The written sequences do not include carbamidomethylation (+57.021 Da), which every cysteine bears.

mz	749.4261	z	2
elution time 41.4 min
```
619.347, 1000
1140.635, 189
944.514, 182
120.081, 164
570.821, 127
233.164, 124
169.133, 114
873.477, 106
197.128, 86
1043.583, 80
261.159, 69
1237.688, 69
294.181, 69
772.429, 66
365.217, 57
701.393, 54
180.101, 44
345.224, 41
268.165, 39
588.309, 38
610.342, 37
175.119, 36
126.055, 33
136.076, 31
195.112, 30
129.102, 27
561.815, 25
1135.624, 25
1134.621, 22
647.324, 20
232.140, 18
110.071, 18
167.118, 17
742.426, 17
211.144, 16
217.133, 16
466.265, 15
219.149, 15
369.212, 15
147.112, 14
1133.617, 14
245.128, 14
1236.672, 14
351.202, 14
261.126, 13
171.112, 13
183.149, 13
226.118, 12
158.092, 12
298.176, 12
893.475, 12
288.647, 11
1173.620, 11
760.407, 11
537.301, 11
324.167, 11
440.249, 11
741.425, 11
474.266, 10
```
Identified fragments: 175.119 [y1+ +R]; 232.140 [y2+ +G]; 345.224 [y3+ +I]; 474.266 [y4+ +E]; 588.309 [y5+ +N]; 701.393 [y6+ +L]; 772.429 [y7+ +A]; 873.477 [y8+ +T]; 944.514 [y9+ +A]; 1043.583 [y10+ +V]; 1140.635 [y11+ +P]; 570.821 [y11++]; 1237.688 [y12+ +P]; 619.347 [y12++]; 261.159 [b2+ +LF]; 158.092 [y1-NH3+]; 561.815 [y11-H2O++]; 610.342 [y12-H2O++]; 233.164 [a2+]; 167.118 [PP-CO internal]; 169.133 [PV-CO internal]; 171.112 [VA internal]; 195.112 [PP internal]; 197.128 [PV internal]; 217.133 [FP-CO internal]; 245.128 [FP internal]; 268.165 [PVA internal]; 294.181 [PPV internal]; 365.217 [PPVA internal]; 369.212 [PVAT internal]; 440.249 [PVATA internal]; 466.265 [PPVAT internal]; 537.301 [PPVATA internal]; 120.081 [imm(F)]
Sequences that fit:
- LFPPVATALNEIGR [99%]
Modifications: none
Chemical formula: C69H112N18O19
Theoretical neutral mass: 1496.8351 Da
Precursor error: +1.7 ppm
Explained intensity: 87%
Cleavages seen: 12 of 13
From protein: Flavorubredoxin (SAMN05660923_02885, A0A1H3EFA0)

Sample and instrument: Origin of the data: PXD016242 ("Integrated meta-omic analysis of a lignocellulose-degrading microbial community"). The sample: organism: SEM1b microbial consortium (Ruminiclostridium thermocellum, Coprothermobacter proteolyticus, Methanothermobacter thermautotrophicus and others); material: cells from culture; medium: spruce cellulose medium; time: 18 h. Proteolytic enzyme: trypsin. Instrument: Q Exactive, HCD.